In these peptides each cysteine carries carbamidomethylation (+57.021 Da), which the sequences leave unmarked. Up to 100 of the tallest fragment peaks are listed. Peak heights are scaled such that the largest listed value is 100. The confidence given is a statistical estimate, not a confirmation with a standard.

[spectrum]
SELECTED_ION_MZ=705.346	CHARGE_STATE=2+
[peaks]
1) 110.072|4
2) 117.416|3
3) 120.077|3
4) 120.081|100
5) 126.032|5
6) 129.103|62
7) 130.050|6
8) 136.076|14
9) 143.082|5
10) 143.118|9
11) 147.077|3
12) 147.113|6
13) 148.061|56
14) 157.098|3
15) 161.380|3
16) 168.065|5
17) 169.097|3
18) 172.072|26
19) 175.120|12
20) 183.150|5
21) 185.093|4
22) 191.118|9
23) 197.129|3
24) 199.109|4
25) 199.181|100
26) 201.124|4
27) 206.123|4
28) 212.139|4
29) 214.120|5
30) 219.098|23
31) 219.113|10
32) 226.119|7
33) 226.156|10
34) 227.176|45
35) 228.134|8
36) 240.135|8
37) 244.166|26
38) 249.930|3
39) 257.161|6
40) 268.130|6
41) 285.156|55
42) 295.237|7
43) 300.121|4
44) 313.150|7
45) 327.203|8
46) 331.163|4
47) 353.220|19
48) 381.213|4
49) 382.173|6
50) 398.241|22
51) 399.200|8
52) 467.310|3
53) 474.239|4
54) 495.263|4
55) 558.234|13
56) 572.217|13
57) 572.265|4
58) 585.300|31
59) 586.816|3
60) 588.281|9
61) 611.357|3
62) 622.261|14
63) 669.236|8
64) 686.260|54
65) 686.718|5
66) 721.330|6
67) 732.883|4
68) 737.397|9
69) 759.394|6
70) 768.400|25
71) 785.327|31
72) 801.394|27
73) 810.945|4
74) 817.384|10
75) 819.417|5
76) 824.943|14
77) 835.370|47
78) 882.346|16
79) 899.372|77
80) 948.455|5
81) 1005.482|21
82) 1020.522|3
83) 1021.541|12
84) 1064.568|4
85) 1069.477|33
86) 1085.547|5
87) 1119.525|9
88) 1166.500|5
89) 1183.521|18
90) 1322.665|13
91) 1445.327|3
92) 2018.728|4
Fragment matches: 147.113 (y1 +K), 244.166 (y2 +P), 572.217 (y4 +M(+15.99)T(+79.97)), 686.260 (y5 +N), 785.327 (y6 +V), 899.372 (y7 +N), 1069.477 (y9 +GL), 1183.521 (y10 +N), 227.176 (b2 +LL), 398.241 (b4 +NG), 129.103 (y1-H2O), 226.156 (y2-H2O), 327.203 (y3-H3PO4), 474.239 (y4-H3PO4), 588.281 (y5-H3PO4), 622.261 (y5-CH4SO), 669.236 (y5-NH3), 721.330 (y6-CH4SO), 801.394 (y7-H3PO4), 835.370 (y7-CH4SO), 882.346 (y7-NH3), 948.455 (y8-CH4SO), 1005.482 (y9-CH4SO), 1085.547 (y10-H3PO4), 1119.525 (y10-CH4SO), 1166.500 (y10-NH3), 381.213 (b4-NH3), 199.181 (a2), 285.156 (internal LNG), 399.200 (internal NGLN)
Possible identities:
1. LLNGLNVNM(+15.99)T(+79.97)PK (confidence 0.99)
Modifications: oxidation on M9 and phosphorylation on T10 | Theoretical neutral mass: 1408.6786 Da | Explained intensity: 55% | Order not fixed by the main ion series: M9-T10

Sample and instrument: The sample was prepared from Exaiptasia diaphana. Protease used: trypsin. Processing: isotope clusters collapsed and converted to charge 1; other peaks left as measured.